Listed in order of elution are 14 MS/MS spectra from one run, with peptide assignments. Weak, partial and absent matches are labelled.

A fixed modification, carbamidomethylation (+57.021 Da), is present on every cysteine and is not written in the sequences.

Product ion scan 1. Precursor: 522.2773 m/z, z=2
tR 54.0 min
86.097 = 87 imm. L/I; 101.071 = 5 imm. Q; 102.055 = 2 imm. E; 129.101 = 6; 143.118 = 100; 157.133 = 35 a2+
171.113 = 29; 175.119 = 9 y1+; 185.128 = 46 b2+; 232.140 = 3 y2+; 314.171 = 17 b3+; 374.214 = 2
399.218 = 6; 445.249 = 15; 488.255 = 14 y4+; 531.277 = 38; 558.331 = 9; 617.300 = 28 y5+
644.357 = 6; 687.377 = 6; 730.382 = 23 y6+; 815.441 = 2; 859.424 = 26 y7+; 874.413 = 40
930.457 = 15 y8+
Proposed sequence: LAELEQQGR
Certainty: very strong
Lower-ranked matches: none in contention
Molecular formula: C43H74N14O16
Precursor mass error: -0.6 ppm
Matched intensity: 54%

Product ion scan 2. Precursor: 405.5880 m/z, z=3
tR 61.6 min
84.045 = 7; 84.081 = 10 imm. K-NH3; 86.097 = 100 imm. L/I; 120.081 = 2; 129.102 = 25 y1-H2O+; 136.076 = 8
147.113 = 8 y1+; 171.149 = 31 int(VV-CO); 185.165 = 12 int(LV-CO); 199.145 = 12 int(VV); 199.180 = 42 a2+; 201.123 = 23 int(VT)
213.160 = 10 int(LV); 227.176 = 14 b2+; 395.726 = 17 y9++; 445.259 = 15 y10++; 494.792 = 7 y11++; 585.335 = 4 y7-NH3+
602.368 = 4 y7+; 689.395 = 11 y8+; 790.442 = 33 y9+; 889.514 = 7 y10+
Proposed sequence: ILVVTSGKGGVGK
Certainty: weak
Lower-ranked matches: IIVVTSGKGGVGK [weak]

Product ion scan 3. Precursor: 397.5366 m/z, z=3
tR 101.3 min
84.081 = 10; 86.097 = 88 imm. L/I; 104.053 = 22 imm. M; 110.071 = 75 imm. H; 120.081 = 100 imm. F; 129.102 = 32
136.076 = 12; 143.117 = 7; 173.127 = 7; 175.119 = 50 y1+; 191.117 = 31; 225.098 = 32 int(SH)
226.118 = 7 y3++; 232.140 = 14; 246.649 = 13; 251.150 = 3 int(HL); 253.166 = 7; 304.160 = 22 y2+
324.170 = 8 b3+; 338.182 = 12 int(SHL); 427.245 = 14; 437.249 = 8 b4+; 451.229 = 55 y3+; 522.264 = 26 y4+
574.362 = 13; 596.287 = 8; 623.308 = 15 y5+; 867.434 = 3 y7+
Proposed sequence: VSHLMTAFER
Certainty: very strong
Lower-ranked matches: none in contention
Molecular formula: C52H83N15O15S
Precursor mass error: -2.9 ppm
Matched intensity: 76%

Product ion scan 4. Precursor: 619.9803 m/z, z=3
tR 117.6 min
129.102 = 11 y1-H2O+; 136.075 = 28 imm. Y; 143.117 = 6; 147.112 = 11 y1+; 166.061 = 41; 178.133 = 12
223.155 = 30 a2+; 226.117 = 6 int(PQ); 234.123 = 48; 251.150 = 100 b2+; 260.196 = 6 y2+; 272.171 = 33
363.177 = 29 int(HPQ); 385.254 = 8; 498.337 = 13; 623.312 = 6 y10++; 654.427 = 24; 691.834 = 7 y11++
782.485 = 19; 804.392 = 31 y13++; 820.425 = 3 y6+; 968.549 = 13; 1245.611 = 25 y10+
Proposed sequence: LHPQHPNVDYAYYLK
Certainty: strong
Lower-ranked matches: none in contention
Molecular formula: C88H124N22O23
Precursor mass error: -1.0 ppm
Matched intensity: 58%
Probable second peptide in the scan: GLTGEQGVIIPR, 2+, precursor 620.36. Ions: y2+ 272.171, y3+ 385.254, y4+ 498.337, y6+ 654.427, y7+ 782.485, y9+ 968.549

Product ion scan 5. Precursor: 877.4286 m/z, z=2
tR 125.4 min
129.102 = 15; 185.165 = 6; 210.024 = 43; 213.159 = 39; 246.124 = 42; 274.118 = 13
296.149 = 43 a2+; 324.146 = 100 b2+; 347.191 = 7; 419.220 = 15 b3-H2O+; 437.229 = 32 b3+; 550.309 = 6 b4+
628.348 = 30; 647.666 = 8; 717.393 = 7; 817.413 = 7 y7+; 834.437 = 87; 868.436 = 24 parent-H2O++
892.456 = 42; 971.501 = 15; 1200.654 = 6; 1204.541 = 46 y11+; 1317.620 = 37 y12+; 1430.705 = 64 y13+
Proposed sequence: HWLITNGDGEVEEVR
Certainty: strong
Lower-ranked matches: none in contention
Molecular formula: C76H116N22O26
Precursor mass error: -0.3 ppm
Matched intensity: 51%

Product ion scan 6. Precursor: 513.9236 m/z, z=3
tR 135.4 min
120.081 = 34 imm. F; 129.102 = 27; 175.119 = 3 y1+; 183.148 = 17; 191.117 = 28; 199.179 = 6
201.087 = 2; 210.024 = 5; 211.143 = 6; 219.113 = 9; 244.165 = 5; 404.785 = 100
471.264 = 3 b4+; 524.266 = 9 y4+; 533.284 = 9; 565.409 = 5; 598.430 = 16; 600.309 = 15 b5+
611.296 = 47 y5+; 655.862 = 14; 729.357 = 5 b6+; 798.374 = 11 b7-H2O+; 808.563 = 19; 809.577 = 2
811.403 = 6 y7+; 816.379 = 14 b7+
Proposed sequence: RISNEESISAMFR
Certainty: very strong
Lower-ranked matches: none in contention
Molecular formula: C64H106N20O22S
Precursor mass error: -1.4 ppm
Matched intensity: 35%

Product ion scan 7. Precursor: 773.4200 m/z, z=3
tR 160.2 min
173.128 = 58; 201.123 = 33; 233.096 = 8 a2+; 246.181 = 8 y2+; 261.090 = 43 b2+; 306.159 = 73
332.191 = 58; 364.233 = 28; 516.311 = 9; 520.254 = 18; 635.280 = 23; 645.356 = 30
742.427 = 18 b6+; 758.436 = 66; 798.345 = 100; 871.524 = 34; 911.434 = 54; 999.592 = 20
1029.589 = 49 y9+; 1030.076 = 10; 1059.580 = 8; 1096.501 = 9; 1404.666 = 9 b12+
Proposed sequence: MEVIRLPGYTEDEKINIAVK
Certainty: strong
Lower-ranked matches: none in contention
Molecular formula: C103H172N26O32S
Precursor mass error: +1.3 ppm
Matched intensity: 18%
Probable second peptide in the scan: IIHLLTTQTNSGQLYDVDMR, 3+, precursor 773.40. Ions: y2+ 306.159, b3+ 364.233, y4+ 520.254, y5+ 635.280, y6+ 798.345, y9+ 1096.501

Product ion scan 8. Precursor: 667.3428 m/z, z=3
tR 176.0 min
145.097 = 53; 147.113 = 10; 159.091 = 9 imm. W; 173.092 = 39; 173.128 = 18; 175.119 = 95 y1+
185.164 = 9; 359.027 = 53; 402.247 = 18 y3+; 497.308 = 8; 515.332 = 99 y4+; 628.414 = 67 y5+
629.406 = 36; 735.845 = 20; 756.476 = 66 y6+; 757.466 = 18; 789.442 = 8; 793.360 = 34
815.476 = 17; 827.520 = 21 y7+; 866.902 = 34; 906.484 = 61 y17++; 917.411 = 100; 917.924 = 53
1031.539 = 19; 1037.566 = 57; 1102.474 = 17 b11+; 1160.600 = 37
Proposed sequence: GMGAWRADAGEAAQLIQVR
Certainty: strong
Lower-ranked matches: none in contention
Molecular formula: C85H138N28O26S
Precursor mass error: +0.4 ppm
Matched intensity: 42%

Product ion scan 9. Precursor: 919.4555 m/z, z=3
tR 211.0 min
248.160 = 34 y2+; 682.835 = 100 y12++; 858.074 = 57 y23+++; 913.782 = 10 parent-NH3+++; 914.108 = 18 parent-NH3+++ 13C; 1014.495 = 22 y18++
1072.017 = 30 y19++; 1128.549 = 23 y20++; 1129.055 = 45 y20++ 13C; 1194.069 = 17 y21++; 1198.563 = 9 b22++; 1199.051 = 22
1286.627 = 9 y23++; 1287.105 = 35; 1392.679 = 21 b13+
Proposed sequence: AIGQMLDHLQAVDERLEGMCGALTK
Certainty: strong
Lower-ranked matches: none in contention
Molecular formula: C115H194N34O38S3
Precursor mass error: -0.3 ppm
Matched intensity: 87%

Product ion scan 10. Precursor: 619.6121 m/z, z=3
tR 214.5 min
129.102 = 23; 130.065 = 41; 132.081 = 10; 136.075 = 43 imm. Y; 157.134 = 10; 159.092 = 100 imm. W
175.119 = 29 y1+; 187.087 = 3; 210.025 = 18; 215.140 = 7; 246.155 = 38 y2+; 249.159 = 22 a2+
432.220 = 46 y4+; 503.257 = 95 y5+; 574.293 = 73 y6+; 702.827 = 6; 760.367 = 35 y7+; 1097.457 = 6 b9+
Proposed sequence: LYGFDWDAEWAAGEAR
Certainty: strong
Lower-ranked matches: none in contention
Molecular formula: C86H113N21O26
Precursor mass error: -1.1 ppm
Matched intensity: 80%

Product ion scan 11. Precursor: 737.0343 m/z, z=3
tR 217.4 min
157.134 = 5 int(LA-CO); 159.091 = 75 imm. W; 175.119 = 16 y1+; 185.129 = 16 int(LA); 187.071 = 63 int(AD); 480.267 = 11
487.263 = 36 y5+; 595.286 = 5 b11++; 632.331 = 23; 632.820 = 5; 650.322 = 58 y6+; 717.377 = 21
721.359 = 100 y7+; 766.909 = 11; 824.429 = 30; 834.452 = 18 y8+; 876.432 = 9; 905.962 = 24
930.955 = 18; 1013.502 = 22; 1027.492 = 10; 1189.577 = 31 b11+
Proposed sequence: TPAKFDTELADWIAYGASPR
Certainty: strong
Lower-ranked matches: none in contention
Molecular formula: C101H149N25O31
Precursor mass error: -1.8 ppm
Matched intensity: 70%

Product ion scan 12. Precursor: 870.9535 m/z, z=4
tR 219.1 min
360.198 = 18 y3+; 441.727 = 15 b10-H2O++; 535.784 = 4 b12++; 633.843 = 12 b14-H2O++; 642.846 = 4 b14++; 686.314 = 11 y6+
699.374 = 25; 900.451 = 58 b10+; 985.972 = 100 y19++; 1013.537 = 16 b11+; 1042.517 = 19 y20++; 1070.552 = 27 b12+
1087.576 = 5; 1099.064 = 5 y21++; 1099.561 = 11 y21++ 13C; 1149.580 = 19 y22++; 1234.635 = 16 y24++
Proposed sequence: RISAAAADSGIGLTLLPVLYSHAGFGGQAPNDGQR
Certainty: strong
Lower-ranked matches: none in contention
Molecular formula: C152H242N46O48
Precursor mass error: -1.7 ppm
Matched intensity: 92%

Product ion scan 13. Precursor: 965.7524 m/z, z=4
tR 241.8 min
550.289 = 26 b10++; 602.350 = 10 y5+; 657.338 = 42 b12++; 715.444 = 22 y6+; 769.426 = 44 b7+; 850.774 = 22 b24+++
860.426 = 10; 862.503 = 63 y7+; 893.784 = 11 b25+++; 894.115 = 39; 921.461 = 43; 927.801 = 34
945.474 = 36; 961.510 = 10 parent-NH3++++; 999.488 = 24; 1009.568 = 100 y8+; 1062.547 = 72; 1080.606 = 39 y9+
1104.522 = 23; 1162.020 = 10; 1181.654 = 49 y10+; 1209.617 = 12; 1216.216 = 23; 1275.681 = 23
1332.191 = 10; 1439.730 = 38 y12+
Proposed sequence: RVAELAESKDVDGIVITHGTDTLEETAFFLNLVEK
Certainty: strong
Lower-ranked matches: none in contention
Molecular formula: C171H275N43O58
Precursor mass error: -2.2 ppm
Matched intensity: 57%

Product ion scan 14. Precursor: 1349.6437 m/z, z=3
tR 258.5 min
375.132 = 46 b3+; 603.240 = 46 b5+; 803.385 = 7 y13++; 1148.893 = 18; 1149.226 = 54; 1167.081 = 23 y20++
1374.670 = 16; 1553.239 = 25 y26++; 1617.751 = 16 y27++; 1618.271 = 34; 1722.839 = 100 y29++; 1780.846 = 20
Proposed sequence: MQDLDPIETQEWLDALESVLDKEGEDRAHYLMTR
Certainty: weak
Lower-ranked matches: none in contention

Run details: The sample was obtained from Pseudomonas putida KT2440. Conditions of this sample: strain: PaW85 (KT2440 isogenic); material: whole cells; genotype: rluA deletion; medium: M9 glucose + casamino acids; time: mid-log phase. Proteins were subjected to digestion with trypsin. Instrument: LTQ Orbitrap XL.